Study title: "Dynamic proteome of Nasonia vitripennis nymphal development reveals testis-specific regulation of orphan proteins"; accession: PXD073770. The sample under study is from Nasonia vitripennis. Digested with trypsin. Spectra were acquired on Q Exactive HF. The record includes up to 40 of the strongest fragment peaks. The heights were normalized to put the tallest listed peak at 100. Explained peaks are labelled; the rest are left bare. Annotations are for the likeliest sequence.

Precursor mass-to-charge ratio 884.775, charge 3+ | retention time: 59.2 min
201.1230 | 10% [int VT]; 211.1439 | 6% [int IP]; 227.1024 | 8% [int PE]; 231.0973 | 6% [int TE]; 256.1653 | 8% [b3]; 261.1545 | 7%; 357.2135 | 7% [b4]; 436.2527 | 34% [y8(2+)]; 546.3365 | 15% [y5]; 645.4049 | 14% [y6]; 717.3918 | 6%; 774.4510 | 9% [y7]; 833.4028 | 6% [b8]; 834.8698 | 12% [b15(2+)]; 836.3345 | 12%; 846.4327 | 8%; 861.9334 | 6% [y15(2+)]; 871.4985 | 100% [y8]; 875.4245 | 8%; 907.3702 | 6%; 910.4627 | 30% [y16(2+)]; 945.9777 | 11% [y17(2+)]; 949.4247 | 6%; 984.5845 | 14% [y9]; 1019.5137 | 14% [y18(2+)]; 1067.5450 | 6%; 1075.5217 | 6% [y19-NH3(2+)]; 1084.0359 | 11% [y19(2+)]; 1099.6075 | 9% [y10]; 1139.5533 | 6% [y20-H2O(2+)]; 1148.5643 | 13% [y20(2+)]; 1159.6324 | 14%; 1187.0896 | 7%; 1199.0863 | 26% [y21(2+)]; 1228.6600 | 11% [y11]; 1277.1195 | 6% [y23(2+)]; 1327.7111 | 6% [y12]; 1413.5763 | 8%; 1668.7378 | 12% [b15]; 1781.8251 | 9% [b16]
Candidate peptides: {"VGVTEEFAPHEEVEDIPEVGVSKR": "confident, 99%"}
Calculated mass: 2651.3079 Da
Bond coverage: 16 of 23
Neutral mass: 2651.303 Da